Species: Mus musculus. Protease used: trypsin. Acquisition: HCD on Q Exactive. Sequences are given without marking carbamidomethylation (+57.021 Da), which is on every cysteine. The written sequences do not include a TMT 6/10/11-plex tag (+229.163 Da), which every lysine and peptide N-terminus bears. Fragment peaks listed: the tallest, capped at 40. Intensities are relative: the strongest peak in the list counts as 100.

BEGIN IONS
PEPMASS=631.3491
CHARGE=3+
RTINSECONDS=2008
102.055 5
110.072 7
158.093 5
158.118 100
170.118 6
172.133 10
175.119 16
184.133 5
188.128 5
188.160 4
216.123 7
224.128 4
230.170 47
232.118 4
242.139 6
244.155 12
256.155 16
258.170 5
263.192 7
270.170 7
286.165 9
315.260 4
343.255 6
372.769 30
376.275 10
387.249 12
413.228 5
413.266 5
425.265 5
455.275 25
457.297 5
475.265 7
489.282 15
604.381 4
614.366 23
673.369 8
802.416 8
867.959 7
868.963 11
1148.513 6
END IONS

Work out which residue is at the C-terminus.
It is arginine (R).

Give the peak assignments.
immonium E 102.055, y1-17 158.093, y1 175.119, tag ion 230.170, a1 315.260, b1 343.255, y4^2 372.769, b2 457.297, b4 673.369, b5 802.416, b8 1148.513

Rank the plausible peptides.
LNSEECADVLKR [near certain, 99%]

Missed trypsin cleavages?
The sequence shows 1: after K11.